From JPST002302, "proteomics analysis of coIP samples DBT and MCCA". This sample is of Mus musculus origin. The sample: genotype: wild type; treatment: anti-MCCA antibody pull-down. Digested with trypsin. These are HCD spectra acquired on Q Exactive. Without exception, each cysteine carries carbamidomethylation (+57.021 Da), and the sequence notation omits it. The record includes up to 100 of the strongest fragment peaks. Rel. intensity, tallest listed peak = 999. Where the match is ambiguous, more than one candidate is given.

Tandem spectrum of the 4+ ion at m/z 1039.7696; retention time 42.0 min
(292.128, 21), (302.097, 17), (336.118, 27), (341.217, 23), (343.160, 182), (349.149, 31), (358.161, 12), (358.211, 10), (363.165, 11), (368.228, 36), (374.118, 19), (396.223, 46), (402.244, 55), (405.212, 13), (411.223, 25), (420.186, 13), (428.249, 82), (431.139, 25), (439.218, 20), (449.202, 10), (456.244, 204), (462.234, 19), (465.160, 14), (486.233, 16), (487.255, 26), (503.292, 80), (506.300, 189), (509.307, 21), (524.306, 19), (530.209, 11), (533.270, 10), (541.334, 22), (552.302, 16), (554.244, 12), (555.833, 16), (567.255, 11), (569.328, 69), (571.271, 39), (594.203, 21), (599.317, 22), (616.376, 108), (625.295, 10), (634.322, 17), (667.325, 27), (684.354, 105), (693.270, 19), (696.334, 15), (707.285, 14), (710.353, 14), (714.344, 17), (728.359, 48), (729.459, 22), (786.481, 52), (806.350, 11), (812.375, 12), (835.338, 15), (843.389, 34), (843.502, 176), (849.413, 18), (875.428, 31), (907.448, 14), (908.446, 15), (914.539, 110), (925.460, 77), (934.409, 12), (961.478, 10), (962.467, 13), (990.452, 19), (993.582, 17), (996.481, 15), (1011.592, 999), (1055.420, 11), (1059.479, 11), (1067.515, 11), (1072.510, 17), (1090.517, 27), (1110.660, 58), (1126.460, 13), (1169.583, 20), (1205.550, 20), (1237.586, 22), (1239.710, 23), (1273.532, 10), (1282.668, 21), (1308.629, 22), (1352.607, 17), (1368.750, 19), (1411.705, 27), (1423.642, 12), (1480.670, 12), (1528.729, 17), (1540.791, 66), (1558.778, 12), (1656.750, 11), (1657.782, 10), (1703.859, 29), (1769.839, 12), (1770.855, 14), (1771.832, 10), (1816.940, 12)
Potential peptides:
  IDNLIDPGSPFLEFSQFAGYQLYGDEEVPAGGIITGIGR (99%)
PTMs: none
Chemical formula: C190H283N45O60
Calculated monoisotopic mass: 4155.0477 Da
Error: +0.4 ppm
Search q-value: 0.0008
Source protein: Methylcrotonoyl-CoA carboxylase beta chain, mitochondrial (Mccc2, Q3ULD5)
Location: 87-125
Species: Mus musculus
Precursor neutral mass: 4155.049 Da
What each peak is: 402.244 (y4) | 503.292 (y5 +T) | 616.376 (y6 +I) | 729.459 (y7 +I) | 786.481 (y8 +G) | 843.502 (y9 +G) | 914.539 (y10 +A) | 1011.592 (y11 +P) | 506.300 (y11^2) | 1110.660 (y12 +V) | 555.833 (y12^2) | 1239.710 (y13 +E) | 1368.750 (y14 +E) | 1540.791 (y16 +GD) | 1703.859 (y17 +Y) | 1816.940 (y18 +L) | 343.160 (b3 +IDN) | 456.244 (b4 +L) | 569.328 (b5 +I) | 684.354 (b6 +D) | 925.460 (b9 +PGS) | 1169.583 (b11 +PF) | 1282.668 (b12 +L) | 1411.705 (b13 +E) | 1558.778 (b14 +F) | 993.582 (y11-H2O) | 439.218 (b4-NH3) | 552.302 (b5-NH3) | 667.325 (b6-NH3) | 907.448 (b9-H2O) | 428.249 (a4) | 541.334 (a5) | 292.128 (YQ internal) | 302.097 (GDE internal) | 336.118 (YGD internal) | 341.217 (NLI internal) | 349.149 (GYQ internal) | 358.161 (EEV internal) | 358.211 (PFL internal) | 363.165 (FSQ internal) | 374.118 (DEE internal) | 396.223 (PAGGI internal) | 405.212 (YQL internal) | 420.186 (AGYQ internal) | 431.139 (GDEE internal) | 449.202 (LYGD internal) | 462.234 (GYQL internal) | 465.160 (YGDE internal) | 486.233 (PGSPF internal) | 487.255 (PFLE internal) | 509.307 (PAGGII internal) | 599.317 (PGSPFL internal) | 634.322 (PFLEF internal) | 908.446 (b9-H2O 13C)